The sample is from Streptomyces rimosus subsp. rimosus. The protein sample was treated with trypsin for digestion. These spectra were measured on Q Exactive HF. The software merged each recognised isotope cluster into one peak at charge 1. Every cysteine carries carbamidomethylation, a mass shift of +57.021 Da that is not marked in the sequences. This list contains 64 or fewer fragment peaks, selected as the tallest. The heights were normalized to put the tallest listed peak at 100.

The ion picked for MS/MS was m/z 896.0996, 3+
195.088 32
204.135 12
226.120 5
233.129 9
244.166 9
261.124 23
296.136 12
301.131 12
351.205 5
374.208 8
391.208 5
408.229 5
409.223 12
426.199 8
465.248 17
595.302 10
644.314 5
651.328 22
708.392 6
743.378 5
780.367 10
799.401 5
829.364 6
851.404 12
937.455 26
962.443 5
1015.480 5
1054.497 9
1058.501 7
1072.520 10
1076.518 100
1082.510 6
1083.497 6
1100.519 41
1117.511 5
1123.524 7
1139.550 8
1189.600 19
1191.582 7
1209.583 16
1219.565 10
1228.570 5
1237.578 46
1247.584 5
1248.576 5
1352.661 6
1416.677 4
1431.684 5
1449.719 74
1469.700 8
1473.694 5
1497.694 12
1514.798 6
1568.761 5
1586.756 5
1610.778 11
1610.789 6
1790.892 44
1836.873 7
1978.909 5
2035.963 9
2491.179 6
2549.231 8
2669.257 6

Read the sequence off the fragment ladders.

Precursor neutral mass is 2685.277 Da (m/z 896.0996, charge state 3+).

Reading the y ions from the C-terminus, with water plus a proton (19.018) as the start:
y2 204.135: +185.117 = a gap that fits G + K (order open)
y3 351.205: +147.070 = F
y4 408.229: +57.024 = G
y5 465.248: +57.019 = G
y6 651.328: +186.080 = W
y7 780.367: +129.039 = E
y8 851.404: +71.037 = A
y10 1076.518: +225.114 = a gap that fits P + Q (order open)
y11 1189.600: +113.082 = L/I
y12 1352.661: +163.061 = Y
y13 1449.719: +97.058 = P
y(n) 1978.909: +529.190 = an open gap
y(n) 2549.231: +570.322 = an open gap
Step from the last y ion to MH+: 137.05 = H

For the b series, read from the N-terminus and start from a proton (1.007):
b2 195.088: +194.081 = a gap that fits G + H (order open)
b3 296.136: +101.048 = T
b4 409.223: +113.087 = L/I
b5 595.302: +186.079 = W
b6 708.392: +113.090 = L/I
b8 937.455: +229.063 = a gap that fits D + N (order open)
b9 1100.519: +163.064 = Y
b10 1237.578: +137.059 = H
b12 1497.694: +260.116 = a gap that fits L/I + M(+15.99), or P + Y (order open)
b13 1610.778: +113.084 = L/I
b(n) 2035.963: +425.185 = an open gap

Across the two ladders, b 195.088 to the complement of y 2549.231: 57.03 = G

Result: HGTLWL<229.063>YHPYL<225.114>AEWGGF<185.117>, incomplete where a mass is shown. L stands for leucine or isoleucine, which have the same mass.

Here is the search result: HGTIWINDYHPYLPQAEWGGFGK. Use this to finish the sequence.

229.063: ND, 229.070 by calculation
225.114: PQ, 225.111 by calculation
185.117: GK, 185.116 by calculation
The whole peptide comes to 2685.276 Da, against 2685.277 measured.

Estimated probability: 0.99
Labelled peaks:
| m/z | ion |
|---|---|
| 1076.518 | y10+ |
| 1449.719 | y13+ |
| 1237.578 | b10+ |
| 1100.519 | b9+ |
| 195.088 | b2+ |
| 937.455 | b8+ |
| 261.124 | int(PY) |
| 651.328 | y6+ |
| 1189.600 | y11+ |
| 465.248 | y5+ |
| 1209.583 | a10+ |
| 296.136 | b3+ |
| 204.135 | y2+ |
| 851.404 | y8+ |
| 409.223 | b4+ |
| 301.131 | int(YH) |
| 1497.694 | b12+ |
| 1610.778 | b13+ |
| 1072.520 | a9+ |
| 780.367 | y7+ |
| 1219.565 | b10-H2O+ |
| 595.302 | b5+ |
| 233.129 | y5++ |
| 2035.963 | b17+ |
| 1139.550 | y19++ |
| 426.199 | y8++ |
| 2549.231 | y22+ |
| 374.208 | int(PYL) |
| 1469.700 | a12+ |
| 1058.501 | y10-H2O+ |
| 1082.510 | b9-H2O+ |
| 708.392 | b6+ |
| 1083.497 | b9-NH3+ |
| 1352.661 | y12+ |
| 391.208 | b4-H2O+ |
| 408.229 | y4+ |
| 351.205 | y3+ |
| 1568.761 | y14-H2O+ |
| 226.120 | int(PQ) |
| 962.443 | y9-NH3+ |
| 1586.756 | y14+ |
| 1978.909 | y17+ |